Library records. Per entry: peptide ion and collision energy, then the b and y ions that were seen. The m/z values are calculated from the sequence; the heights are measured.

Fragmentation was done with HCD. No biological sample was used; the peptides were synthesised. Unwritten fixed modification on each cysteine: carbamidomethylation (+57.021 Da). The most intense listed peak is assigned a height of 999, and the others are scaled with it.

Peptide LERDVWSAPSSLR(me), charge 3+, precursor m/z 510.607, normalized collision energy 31
mz[189.13] = 60 (y1)
mz[287.17] = 509 (y5++)
mz[302.22] = 10 (y2)
mz[322.69] = 10 (y6++)
mz[389.25] = 70 (y3)
mz[400.21] = 40 (b6++)
mz[443.72] = 50 (b7++)
mz[476.28] = 260 (y4)
mz[479.24] = 10 (b8++)
mz[514.26] = 70 (b4)
mz[573.34] = 999 (y5)
mz[613.33] = 130 (b5)
mz[644.37] = 120 (y6)
mz[731.40] = 170 (y7)
mz[799.41] = 70 (b6)
mz[886.44] = 130 (b7)
mz[957.48] = 160 (b8)

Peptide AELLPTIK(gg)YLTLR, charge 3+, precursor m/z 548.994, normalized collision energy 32
mz[175.12] = 50 (y1)
mz[201.09] = 370 (b2)
mz[288.20] = 30 (y2)
mz[314.17] = 250 (b3)
mz[389.25] = 140 (y3)
mz[427.26] = 30 (b4)
mz[454.27] = 60 (y6++)
mz[502.33] = 130 (y4)
mz[510.81] = 60 (y7++)
mz[561.34] = 40 (y8++)
mz[609.86] = 999 (y9++)
mz[625.36] = 10 (b6)
mz[665.40] = 280 (y5)
mz[666.41] = 200 (y10++)
mz[907.54] = 160 (y6)
mz[1020.62] = 90 (y7)
mz[1121.67] = 70 (y8)
mz[1218.72] = 120 (y9)

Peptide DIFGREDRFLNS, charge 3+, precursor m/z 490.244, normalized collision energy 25
mz[106.05] = 20 (y1)
mz[229.12] = 60 (b2)
mz[547.27] = 90 (y9++)
mz[568.78] = 40 (b9++)
mz[620.81] = 999 (y10++)
mz[625.32] = 40 (b10++)
mz[682.34] = 110 (b11++)

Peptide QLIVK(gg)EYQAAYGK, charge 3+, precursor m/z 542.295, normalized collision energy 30
mz[147.11] = 120 (y1)
mz[204.13] = 480 (y2)
mz[242.15] = 210 (b2)
mz[319.17] = 20 (y6++)
mz[355.23] = 120 (b3)
mz[367.20] = 519 (y3)
mz[400.70] = 80 (y7++)
mz[438.23] = 440 (y4)
mz[454.30] = 60 (b4)
mz[494.78] = 10 (b7++)
mz[509.27] = 999 (y5)
mz[586.29] = 569 (y9++)
mz[635.82] = 390 (y10++)
mz[637.33] = 509 (y6)
mz[692.37] = 90 (y11++)
mz[748.91] = 20 (y12++)
mz[800.39] = 460 (y7)
mz[929.44] = 320 (y8)
mz[1171.57] = 90 (y9)
mz[1270.64] = 10 (y10)

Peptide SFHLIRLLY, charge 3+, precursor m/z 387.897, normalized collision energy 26
mz[182.08] = 599 (y1)
mz[235.11] = 20 (b2)
mz[295.17] = 30 (y2)
mz[372.17] = 150 (b3)
mz[377.72] = 929 (b6++)
mz[434.26] = 999 (b7++)
mz[464.29] = 170 (y7++)
mz[485.25] = 60 (b4)
mz[490.81] = 370 (b8++)
mz[537.83] = 230 (y8++)
mz[564.35] = 100 (y4)
mz[677.43] = 70 (y5)
mz[754.44] = 60 (b6)
mz[790.52] = 110 (y6)
mz[867.52] = 200 (b7)

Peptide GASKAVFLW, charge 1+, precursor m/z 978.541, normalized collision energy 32
mz[205.10] = 90 (y1)
mz[216.10] = 999 (b3)
mz[318.18] = 320 (y2)
mz[344.19] = 300 (b4)
mz[415.23] = 969 (b5)
mz[514.30] = 909 (b6)
mz[661.37] = 519 (b7)
mz[774.45] = 529 (b8)